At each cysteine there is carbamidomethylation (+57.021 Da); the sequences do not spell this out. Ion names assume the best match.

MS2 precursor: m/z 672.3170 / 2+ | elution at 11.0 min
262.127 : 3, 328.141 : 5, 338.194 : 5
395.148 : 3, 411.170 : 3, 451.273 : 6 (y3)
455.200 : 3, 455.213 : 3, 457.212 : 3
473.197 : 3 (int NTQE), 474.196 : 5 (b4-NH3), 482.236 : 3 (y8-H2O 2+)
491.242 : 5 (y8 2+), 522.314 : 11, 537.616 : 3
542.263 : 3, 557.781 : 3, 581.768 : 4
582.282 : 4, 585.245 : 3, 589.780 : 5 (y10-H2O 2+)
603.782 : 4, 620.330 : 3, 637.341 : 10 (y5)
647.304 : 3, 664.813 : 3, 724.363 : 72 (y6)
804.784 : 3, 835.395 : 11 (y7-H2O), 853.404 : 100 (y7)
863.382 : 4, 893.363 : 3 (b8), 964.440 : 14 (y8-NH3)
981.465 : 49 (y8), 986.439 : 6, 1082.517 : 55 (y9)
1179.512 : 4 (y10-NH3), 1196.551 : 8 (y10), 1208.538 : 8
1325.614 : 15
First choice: FNTQESDAIYR (confident, 99%)
Modified residues: none
Elemental formula: C58H86N16O21
Theoretical neutral mass: 1342.6153 Da
Mass error: +3.1 ppm
Bond coverage: 7 of 10
Observed mass: 1342.619 Da
Order not shown by the fragments: D7-A8, I9-R11

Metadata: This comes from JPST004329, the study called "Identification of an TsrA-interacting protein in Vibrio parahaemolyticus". Recorded for this sample: organism: Vibrio parahaemolyticus; strain: RIMD2210633. Enzyme: trypsin.